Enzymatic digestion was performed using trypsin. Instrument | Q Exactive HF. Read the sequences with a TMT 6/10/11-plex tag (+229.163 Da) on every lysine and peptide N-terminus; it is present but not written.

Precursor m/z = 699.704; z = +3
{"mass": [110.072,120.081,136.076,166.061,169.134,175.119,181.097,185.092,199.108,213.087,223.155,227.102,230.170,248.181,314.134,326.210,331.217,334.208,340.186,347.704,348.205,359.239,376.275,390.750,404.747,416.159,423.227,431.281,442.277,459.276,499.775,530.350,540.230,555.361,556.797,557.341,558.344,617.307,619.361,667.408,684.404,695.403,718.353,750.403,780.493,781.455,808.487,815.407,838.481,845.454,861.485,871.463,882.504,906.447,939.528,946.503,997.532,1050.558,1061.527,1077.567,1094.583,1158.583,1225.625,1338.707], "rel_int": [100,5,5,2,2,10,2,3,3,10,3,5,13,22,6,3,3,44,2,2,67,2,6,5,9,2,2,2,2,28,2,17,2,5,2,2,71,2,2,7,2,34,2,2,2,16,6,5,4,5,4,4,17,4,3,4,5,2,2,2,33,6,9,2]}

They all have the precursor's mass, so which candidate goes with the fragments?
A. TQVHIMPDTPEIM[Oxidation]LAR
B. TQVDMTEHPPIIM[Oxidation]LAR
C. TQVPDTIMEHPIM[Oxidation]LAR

Which one? A, TQVHIMPDTPEIM[Oxidation]LAR.

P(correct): 0.99
Interpreted peaks: 110.072 (immonium H), 175.119 (y1), 181.097 (internal TP-H2O), 185.092 (internal PD-CO), 199.108 (internal TP), 213.087 (internal PD), 227.102 (internal PE), 230.170 (tag ion), 314.134 (internal PDT), 331.217 (b1), 340.186 (internal PEI), 348.205 (b4²⁺), 359.239 (y3), 404.747 (b5²⁺), 423.227 (y7²⁺), 431.281 (a2), 442.277 (y4-CH4SO), 459.276 (b2), 530.350 (a3), 540.230 (internal PDTPE), 555.361 (y5-CH4SO), 558.344 (b3), 619.361 (y5), 667.408 (a4), 684.404 (y6-CH4SO), 695.403 (b4), 780.493 (a5), 781.455 (y7-CH4SO), 808.487 (b5), 845.454 (y7), 882.504 (y8-CH4SO), 939.528 (b6), 946.503 (y8), 997.532 (y9-CH4SO), 1061.527 (y9), 1094.583 (y10-CH4SO), 1158.583 (y10), 1225.625 (y11-CH4SO), 1338.707 (y12-CH4SO)